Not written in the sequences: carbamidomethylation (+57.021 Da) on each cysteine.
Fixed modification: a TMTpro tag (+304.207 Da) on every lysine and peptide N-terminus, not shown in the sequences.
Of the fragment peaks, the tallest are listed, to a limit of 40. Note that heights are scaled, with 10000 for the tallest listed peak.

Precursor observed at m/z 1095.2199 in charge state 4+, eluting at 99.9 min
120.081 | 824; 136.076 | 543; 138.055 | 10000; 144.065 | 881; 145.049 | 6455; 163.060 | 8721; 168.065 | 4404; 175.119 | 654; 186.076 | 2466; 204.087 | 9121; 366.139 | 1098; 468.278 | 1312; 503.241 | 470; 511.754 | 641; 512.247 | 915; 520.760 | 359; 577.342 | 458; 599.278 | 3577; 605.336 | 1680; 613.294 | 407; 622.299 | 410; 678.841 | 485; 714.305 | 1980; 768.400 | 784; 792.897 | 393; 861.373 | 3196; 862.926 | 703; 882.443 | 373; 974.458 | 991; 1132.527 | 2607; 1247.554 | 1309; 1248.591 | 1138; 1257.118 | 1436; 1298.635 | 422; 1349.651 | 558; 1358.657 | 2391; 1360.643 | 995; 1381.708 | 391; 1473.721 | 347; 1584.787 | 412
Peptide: YHYN[Glycan:HexNAc2Hex9]GTLLDGTLFDSSYSR
How sure: 90%
Mods: an N-glycan of composition HexNAc2Hex9 on N4; Formula: C177[13C]7H282N28[15N]2O91; Calculated monoisotopic mass: 4376.8537 Da; Precursor error: -0.7 ppm; Matched intensity: 73%; Backbone bonds with an ion: 14 of 18; Species: Homo sapiens; Observed mass: 4376.850 Da
What each peak is: 120.08 imm. F, 136.08 imm. Y, 138.06 HexNAc fragment, 144.07 HexNAc fragment, 168.07 HexNAc-2H2O, 175.12 y1, 186.08 HexNAc-H2O, 204.09 HexNAc, 366.14 HexHexNAc, 468.28 b1, 511.75 b6-H2O^2+, 512.25 y4, 520.76 b6^2+, 577.34 a2, 599.28 y5, 605.34 b2, 714.31 y6, 768.40 b3, 861.37 y7, 882.44 b4, 974.46 y8, 1132.53 y10, 1247.55 y11, 1257.12 Y0^2+, 1358.66 Y1^2+, 1360.64 y12, 1381.71 b9, 1473.72 y13

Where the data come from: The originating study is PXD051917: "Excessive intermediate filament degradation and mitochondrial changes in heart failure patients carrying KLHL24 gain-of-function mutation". Sample from Homo sapiens. Protein digestion was performed with trypsin. For these measurements the instrument was Orbitrap Exploris 480 and fragmentation was done by HCD.